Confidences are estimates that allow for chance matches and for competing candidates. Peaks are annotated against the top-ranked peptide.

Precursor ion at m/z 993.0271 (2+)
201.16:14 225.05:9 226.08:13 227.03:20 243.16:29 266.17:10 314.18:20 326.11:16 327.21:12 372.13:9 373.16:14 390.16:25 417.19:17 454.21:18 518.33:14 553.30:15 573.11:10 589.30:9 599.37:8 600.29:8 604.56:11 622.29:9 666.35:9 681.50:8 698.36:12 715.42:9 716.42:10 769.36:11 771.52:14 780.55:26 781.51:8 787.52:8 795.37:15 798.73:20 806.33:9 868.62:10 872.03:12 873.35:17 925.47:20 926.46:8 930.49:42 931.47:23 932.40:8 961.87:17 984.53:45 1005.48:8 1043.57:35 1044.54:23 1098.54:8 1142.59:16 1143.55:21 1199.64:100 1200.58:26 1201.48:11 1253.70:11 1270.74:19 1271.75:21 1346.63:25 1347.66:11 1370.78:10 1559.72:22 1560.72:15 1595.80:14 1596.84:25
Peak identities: nothing assigned
Call: no confident match
Observed mass: 1984.040 Da

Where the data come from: The protease used was trypsin. Spectra were acquired by HCD fragmentation; the instrument was Orbitrap Fusion. Fragment m/z values are accurate only to about 0.5.